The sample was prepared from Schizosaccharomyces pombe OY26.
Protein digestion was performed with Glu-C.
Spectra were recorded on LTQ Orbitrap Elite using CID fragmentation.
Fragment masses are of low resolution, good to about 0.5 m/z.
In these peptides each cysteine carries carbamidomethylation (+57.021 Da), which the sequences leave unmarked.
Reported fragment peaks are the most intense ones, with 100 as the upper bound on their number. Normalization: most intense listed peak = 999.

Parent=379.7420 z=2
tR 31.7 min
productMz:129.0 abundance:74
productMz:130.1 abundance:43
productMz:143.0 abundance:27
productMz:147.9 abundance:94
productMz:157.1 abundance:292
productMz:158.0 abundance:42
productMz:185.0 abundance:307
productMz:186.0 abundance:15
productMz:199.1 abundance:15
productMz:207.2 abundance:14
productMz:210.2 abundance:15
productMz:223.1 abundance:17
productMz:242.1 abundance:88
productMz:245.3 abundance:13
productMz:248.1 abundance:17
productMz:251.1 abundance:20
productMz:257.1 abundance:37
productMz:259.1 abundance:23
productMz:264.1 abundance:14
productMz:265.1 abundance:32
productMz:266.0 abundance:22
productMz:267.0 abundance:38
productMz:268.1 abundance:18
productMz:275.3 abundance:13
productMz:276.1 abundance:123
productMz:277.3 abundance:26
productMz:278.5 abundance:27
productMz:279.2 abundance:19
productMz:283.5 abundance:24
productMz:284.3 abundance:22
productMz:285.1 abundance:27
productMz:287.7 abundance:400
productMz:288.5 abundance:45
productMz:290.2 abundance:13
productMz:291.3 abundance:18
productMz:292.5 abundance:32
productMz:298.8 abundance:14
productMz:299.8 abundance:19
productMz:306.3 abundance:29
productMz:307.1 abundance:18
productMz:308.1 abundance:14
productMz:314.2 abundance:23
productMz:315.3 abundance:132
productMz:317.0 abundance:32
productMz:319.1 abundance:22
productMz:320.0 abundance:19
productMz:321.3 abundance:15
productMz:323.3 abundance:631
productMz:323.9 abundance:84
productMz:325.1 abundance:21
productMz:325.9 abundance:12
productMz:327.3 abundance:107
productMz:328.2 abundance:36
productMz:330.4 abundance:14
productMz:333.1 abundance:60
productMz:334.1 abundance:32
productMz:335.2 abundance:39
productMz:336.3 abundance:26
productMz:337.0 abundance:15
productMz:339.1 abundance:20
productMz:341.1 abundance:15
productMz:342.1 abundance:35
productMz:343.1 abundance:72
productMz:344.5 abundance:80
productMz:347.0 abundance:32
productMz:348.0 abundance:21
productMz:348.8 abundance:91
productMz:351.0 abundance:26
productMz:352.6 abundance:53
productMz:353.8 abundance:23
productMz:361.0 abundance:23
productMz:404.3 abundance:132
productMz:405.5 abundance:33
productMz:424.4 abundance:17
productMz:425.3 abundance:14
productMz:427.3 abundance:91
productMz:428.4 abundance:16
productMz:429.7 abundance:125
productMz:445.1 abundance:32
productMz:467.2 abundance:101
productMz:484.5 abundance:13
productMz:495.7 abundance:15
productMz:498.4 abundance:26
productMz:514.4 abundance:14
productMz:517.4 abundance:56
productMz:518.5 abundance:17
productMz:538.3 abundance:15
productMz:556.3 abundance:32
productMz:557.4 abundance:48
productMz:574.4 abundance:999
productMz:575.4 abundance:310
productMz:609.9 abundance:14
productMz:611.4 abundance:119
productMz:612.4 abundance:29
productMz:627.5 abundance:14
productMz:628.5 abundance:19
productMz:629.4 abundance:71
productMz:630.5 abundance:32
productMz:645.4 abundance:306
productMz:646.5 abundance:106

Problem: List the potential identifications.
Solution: LAGIKKE 99%

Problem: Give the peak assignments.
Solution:
y1+	147.9
a2+	157.1
b2+	185.0
b3+	242.1
y2+	276.1
y5++	287.7
y6++	323.3
a4+	327.3
y3+	404.3
y3+ 13C	405.5
y4+	517.4
y4+ 13C	518.5
y5-H2O+	556.3
y5+	574.4
y5+ 13C	575.4
b6+	611.4
b6+ 13C	612.4
y6+	645.4
y6+ 13C	646.5